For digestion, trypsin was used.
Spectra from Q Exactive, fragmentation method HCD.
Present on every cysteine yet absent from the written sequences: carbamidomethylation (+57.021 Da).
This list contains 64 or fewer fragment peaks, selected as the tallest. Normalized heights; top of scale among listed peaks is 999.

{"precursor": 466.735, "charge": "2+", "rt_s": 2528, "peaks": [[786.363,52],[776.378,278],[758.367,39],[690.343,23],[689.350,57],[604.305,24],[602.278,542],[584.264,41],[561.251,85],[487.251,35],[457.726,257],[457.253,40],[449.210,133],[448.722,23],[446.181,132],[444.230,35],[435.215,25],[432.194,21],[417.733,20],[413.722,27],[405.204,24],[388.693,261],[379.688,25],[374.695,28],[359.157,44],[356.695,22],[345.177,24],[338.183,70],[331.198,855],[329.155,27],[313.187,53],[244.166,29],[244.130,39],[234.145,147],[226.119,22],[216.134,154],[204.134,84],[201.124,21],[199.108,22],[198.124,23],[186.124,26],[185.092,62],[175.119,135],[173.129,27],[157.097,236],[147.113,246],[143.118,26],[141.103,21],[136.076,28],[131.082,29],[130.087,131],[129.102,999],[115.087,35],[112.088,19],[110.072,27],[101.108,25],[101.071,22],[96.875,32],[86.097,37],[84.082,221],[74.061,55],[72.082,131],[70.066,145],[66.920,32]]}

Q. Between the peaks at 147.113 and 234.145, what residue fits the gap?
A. The residue mass of serine (S) is 87.032, which matches the gap of 87.032.

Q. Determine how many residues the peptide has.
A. It contains 9 residues.

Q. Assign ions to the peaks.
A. y1 (147.113) | y2 (234.145) | y3 (331.198) | y5 (561.251) | y6 (689.350) | y6^2 (345.177) | y7 (776.378) | y7^2 (388.693) | b2 (157.097) | b3 (244.130) | b5 (487.251) | b6 (602.278) | b8 (786.363) | y1-NH3 (130.087) | y3-H2O (313.187) | y7-H2O (758.367) | y7-H2O^2 (379.688) | b3-H2O (226.119) | b6-H2O (584.264) | a2 (129.102) | a3 (216.134) | internal-PS (185.092) | internal-KDD (359.157) | immonium P (70.066) | immonium V (72.082) | immonium K-NH3 (84.082) | immonium K (101.108)

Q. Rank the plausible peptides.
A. GVSKDDPSK
Confidence in the match: 0.90

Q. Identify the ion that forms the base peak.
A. The peak at m/z 129.102 belongs to a2, i.e. the first 2 residues (GV), charge 1+, minus CO.